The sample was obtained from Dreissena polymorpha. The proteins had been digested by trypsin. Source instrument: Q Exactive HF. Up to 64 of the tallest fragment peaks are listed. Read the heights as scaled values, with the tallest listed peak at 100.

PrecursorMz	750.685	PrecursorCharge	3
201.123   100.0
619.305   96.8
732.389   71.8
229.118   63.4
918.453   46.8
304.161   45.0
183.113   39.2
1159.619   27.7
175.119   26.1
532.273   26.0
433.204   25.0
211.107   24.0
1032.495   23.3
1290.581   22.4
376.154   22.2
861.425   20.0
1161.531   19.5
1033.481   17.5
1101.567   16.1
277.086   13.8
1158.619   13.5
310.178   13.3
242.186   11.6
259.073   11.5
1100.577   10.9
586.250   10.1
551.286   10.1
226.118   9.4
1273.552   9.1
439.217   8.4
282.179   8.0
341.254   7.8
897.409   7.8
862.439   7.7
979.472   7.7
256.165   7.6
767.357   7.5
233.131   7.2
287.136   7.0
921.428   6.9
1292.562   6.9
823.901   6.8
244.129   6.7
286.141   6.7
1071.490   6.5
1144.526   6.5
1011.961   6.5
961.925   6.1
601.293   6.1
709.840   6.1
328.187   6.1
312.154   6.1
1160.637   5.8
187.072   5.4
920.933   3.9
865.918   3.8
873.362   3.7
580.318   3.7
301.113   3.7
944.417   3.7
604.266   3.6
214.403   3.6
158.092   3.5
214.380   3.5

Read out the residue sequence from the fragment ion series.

The precursor sits at m/z 750.685 with charge 3+, so the neutral mass is 2249.033 Da.

y ions: C-terminus first, starting mass water plus a proton (19.018):
y1 175.119: +156.101 = R
y2 304.161: +129.042 = E
y3 433.204: +129.043 = E
y4 532.273: +99.069 = V
y5 619.305: +87.032 = S
y6 732.389: +113.084 = L/I
y7 861.425: +129.036 = E
y8 918.453: +57.028 = G
y9 1032.495: +114.042 = N
y10 1161.531: +129.036 = E
y11 1290.581: +129.050 = E
From the final y ion to the full peptide (MH+): 959.46 = an open gap

b ions, from the N-terminus, starting at a proton (1.007):
b2 229.118: +228.111 = a mass that would fit D + L/I, or E + V, or M + P
b3 328.187: +99.069 = V
b5 604.266: +276.079 = a mass that would fit E + M(+15.99)

From b 604.266, y 1290.581 and the neutral mass: 356.20 = an open gap

So far the sequence reads [228.111 Da]V[276.079 Da][356.20 Da]EENGELSVEER, with masses in place of the unread parts. L stands for leucine or isoleucine, which have the same mass.

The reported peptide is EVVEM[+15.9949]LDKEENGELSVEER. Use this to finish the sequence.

EV weighs 228.111, for the gap of 228.111.
EM[+15.9949] weighs 276.078, for the gap of 276.079.
LDK weighs 356.206, for the gap of 356.20.
The peptide's calculated mass is 2249.037 Da.

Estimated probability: 0.99
Identified fragments:
158.092: y(1)-NH3
175.119: y(1)
187.072: int GE
201.123: a(2)
211.107: b(2)-H2O
229.118: b(2)
244.129: int DK
259.073: int EM[+15.9949]-H2O
277.086: int EM[+15.9949]
287.136: y(2)-NH3
301.113: int ENG
304.161: y(2)
310.178: b(3)-H2O
328.187: b(3)
376.154: int VEM[+15.9949]
433.204: y(3)
439.217: b(4)-H2O
532.273: y(4)
586.250: b(5)-H2O
601.293: y(5)-H2O
604.266: b(5)
619.305: y(5)
709.840: y(12)++
732.389: y(6)
767.357: y(13)++
823.901: y(14)++
861.425: y(7)
897.409: y(15)++
918.453: y(8)
1032.495: y(9)
1161.531: y(10)
1273.552: y(11)-NH3
1290.581: y(11)